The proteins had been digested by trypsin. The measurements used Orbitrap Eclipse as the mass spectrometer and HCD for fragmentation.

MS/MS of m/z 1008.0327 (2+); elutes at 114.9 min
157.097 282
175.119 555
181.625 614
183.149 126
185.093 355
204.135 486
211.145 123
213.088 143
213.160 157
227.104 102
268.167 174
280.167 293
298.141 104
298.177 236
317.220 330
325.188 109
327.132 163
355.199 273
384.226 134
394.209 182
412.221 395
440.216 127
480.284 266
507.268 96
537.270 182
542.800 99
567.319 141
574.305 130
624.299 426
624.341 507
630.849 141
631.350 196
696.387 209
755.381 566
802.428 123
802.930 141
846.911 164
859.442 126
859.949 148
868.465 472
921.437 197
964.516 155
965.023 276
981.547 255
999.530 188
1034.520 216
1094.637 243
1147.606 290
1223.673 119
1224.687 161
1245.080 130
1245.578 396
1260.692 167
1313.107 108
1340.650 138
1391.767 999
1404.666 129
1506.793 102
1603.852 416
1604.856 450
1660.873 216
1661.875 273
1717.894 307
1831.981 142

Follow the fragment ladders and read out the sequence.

Precursor m/z = 1008.0327, charge = 2+, neutral mass = 2014.051 Da.

From a start of water plus a proton (19.018), the y ions read from the C-terminal end:
y2 204.135: +185.117 = a gap that may be G + K (this step gives no order)
y3 317.220: +113.085 = L/I
y4 480.284: +163.064 = Y
y5 567.319: +87.035 = S
y6 624.341: +57.022 = G
y7 755.381: +131.040 = M
y8 868.465: +113.084 = L/I
y9 981.547: +113.082 = L/I
y10 1094.637: +113.090 = L/I
y11 1223.673: +129.036 = E
y13 1391.767: +168.094 = a gap that may be A + P (this step gives no order)
y14 1506.793: +115.026 = D
y15 1603.852: +97.059 = P
y16 1660.873: +57.021 = G
y17 1717.894: +57.021 = G
From the last y ion up to MH+: 297.16 = an unassigned stretch

b-ion ladder, read starting at the N-terminus, from a single proton (1.007):
b2 185.093: +184.086 = a gap that may be P + S (this step gives no order)
b3 298.177: +113.084 = L/I
b4 355.199: +57.022 = G
b5 412.221: +57.022 = G
b7 624.299: +212.078 = a gap that may be D + P (this step gives no order)
b? 921.437: +297.138 = an unassigned stretch
b? 1034.520: +113.083 = L/I
b? 1147.606: +113.086 = L/I
b? 1260.692: +113.086 = L/I

The steps fix [184.086 Da]LGGPD[168.094 Da]ELLLMGSYL[185.117 Da], where a mass stands for residues that they leave open. Read L as L or I.

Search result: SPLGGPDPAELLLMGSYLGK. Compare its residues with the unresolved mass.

184.086 = SP (calculated 184.085)
168.094 = PA (calculated 168.090)
185.117 = GK (calculated 185.116)
Its calculated mass is 2014.045 Da, and the precursor gives 2014.051.

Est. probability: 99%
Ions assigned: 157.097 [a2]; 183.149 [internal-PL-CO]; 185.093 [b2]; 204.135 [y2]; 211.145 [internal-PL]; 213.088 [internal-PD]; 268.167 [internal-PLG]; 280.167 [b3-H2O]; 298.141 [internal-PAE]; 298.177 [b3]; 317.220 [y3]; 325.188 [internal-PLGG]; 327.132 [internal-GGPD]; 355.199 [b4]; 384.226 [a5]; 394.209 [b5-H2O]; 412.221 [b5]; 480.284 [y4]; 537.270 [internal-PLGGPD]; 567.319 [y5]; 624.299 [b7]; 624.341 [y6]; 696.387 [y13²⁺]; 755.381 [y7]; 802.428 [y15²⁺]; 802.930 [y15²⁺+i]; 859.442 [y17²⁺]; 859.949 [y17²⁺+i]; 868.465 [y8]; 921.437 [b10]; 964.516 [y19²⁺]; 965.023 [y19²⁺+i]; 981.547 [y9]; 999.530 [precursor-NH3²⁺]; 1034.520 [b11]; 1094.637 [y10]; 1147.606 [b12]; 1223.673 [y11]; 1260.692 [b13]; 1391.767 [y13]; 1506.793 [y14]; 1603.852 [y15]; 1604.856 [y15+i]; 1660.873 [y16]; 1661.875 [y16+i]; 1717.894 [y17]